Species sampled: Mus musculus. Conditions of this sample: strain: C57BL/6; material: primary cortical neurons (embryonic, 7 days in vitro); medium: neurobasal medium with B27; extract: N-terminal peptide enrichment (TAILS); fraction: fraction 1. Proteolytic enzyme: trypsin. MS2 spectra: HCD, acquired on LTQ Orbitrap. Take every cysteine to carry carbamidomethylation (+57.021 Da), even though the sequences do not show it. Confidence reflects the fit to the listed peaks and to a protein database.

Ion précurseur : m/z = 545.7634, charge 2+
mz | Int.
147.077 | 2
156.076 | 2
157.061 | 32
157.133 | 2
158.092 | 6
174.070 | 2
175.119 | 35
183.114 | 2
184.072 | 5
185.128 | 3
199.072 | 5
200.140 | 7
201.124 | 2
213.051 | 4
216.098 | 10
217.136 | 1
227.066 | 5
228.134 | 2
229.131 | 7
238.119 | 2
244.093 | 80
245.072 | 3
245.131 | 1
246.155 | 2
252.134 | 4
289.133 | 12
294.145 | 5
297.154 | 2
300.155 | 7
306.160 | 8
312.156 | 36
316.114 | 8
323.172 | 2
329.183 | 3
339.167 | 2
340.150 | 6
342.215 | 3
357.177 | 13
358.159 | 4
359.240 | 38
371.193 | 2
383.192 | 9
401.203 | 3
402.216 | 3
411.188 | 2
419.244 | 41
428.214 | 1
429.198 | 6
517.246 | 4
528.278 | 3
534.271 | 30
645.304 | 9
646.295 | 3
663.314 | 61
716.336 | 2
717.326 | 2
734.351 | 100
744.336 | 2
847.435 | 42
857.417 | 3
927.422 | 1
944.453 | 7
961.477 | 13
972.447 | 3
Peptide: not identified